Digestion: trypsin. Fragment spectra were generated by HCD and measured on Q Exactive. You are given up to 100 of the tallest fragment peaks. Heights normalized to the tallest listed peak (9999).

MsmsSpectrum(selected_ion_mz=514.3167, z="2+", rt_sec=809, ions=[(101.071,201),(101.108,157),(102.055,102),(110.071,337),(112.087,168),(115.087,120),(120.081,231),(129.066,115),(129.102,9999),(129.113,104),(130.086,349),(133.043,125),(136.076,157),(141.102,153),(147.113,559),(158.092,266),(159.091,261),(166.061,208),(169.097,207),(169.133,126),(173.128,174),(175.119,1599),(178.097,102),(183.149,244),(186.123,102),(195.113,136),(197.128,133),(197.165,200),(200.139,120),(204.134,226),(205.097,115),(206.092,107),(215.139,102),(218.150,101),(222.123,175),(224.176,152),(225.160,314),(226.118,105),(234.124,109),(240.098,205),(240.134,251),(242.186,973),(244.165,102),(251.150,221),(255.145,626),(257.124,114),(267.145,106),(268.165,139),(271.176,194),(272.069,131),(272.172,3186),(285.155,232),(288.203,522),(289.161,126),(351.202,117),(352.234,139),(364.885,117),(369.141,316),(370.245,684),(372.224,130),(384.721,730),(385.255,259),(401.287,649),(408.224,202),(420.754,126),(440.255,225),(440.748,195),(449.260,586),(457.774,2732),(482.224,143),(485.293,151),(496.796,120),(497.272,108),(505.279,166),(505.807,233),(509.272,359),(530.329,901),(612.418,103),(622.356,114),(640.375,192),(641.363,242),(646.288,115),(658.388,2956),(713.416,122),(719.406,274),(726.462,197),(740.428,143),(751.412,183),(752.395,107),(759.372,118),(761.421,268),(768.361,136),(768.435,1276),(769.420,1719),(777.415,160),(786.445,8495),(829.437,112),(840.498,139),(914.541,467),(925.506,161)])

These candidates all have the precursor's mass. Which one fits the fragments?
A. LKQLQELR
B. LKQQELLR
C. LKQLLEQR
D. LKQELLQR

Answer: B, LKQQELLR.

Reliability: 0.99
Ion assignments:
786.45 → y6
658.39 → y5
457.77 → y7²⁺
769.42 → y6-NH3
175.12 → y1
768.44 → y6-H2O
242.19 → b2
530.33 → y4
384.72 → y6-H2O²⁺
370.25 → b3
401.29 → y3
449.26 → y7-NH3²⁺
288.20 → y2
914.54 → y7
225.16 → b2-NH3
158.09 → y1-NH3
641.36 → y5-NH3
505.81 → precursor-NH3²⁺
101.07 → Q immonium
271.18 → y2-NH3
640.38 → y5-H2O
112.09 → R-NH3 immonium
101.11 → K immonium
224.18 → b2-H2O
740.43 → b6
352.23 → b3-H2O
257.12 → internal-QQ
129.11 → R immonium
102.06 → E immonium